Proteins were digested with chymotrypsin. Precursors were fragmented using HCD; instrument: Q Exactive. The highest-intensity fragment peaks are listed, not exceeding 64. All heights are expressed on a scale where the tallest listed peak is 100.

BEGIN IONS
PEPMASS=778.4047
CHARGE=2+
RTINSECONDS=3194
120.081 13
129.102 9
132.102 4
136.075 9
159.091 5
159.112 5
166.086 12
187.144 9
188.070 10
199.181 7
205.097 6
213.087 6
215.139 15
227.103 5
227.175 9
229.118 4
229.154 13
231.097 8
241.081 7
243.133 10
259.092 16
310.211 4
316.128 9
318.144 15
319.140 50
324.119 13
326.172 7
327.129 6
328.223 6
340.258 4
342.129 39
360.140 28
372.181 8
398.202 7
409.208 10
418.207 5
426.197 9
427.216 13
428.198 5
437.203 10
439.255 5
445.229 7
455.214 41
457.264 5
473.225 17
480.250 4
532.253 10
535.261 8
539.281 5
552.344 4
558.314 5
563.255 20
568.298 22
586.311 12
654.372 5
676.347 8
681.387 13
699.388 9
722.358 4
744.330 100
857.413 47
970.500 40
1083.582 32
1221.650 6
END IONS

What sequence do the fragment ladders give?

The precursor is at m/z 778.4047, its charge is 2+, and its neutral mass is 1554.795 Da.

Reading the y ions from the C-terminus, with water plus a proton (19.018) as the start:
y2 319.140: +300.122 = a gap that could be H + Y, or N + W
y3 418.207: +99.067 = V
y4 532.253: +114.046 = N
y6 744.330: +212.077 = a gap that could be D + P
y7 857.413: +113.083 = L/I
y8 970.500: +113.087 = L/I
y9 1083.582: +113.082 = L/I
From the final y ion to the whole peptide (MH+): 472.22 = unidentified residues

From a start of one proton (1.007), the b ions read from the N-terminal end:
b2 259.092: +258.085 = tentatively E + E
b3 360.140: +101.048 = T
b4 473.225: +113.085 = L/I
b5 586.311: +113.086 = L/I
b6 699.388: +113.077 = L/I

Reading, N- to C-terminus: {258.085}TLLLL{212.077}NV{300.122} (unresolved stretches are given as masses). I and L are not distinguished.

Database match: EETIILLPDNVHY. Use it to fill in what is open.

258.085: EE, 258.085 by calculation
212.077: PD, 212.080 by calculation
300.122: HY, 300.122 by calculation
Whole peptide: calculated 1554.793 Da, measured 1554.795.

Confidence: 0.99
Marked peaks: [(136.08, "imm Y"), (187.14, "int. TI-CO"), (199.18, "int. II-CO"), (213.09, "int. PD"), (215.14, "int. TI"), (227.18, "int. II"), (231.10, "a2"), (241.08, "b2-H2O"), (259.09, "b2"), (310.21, "int. TII-H2O"), (319.14, "y2"), (326.17, "int. LPD"), (327.13, "int. PDN"), (328.22, "int. TII"), (340.26, "int. IIL"), (342.13, "b3-H2O"), (360.14, "b3"), (418.21, "y3"), (426.20, "int. PDNV"), (439.26, "int. LLPD"), (445.23, "a4"), (455.21, "b4-H2O"), (457.26, "int. ETII"), (473.23, "b4"), (532.25, "y4"), (558.31, "a5"), (563.26, "int. PDNVH"), (568.30, "b5-H2O"), (586.31, "b5"), (681.39, "b6-H2O"), (699.39, "b6"), (744.33, "y6"), (857.41, "y7"), (970.50, "y8"), (1083.58, "y9")]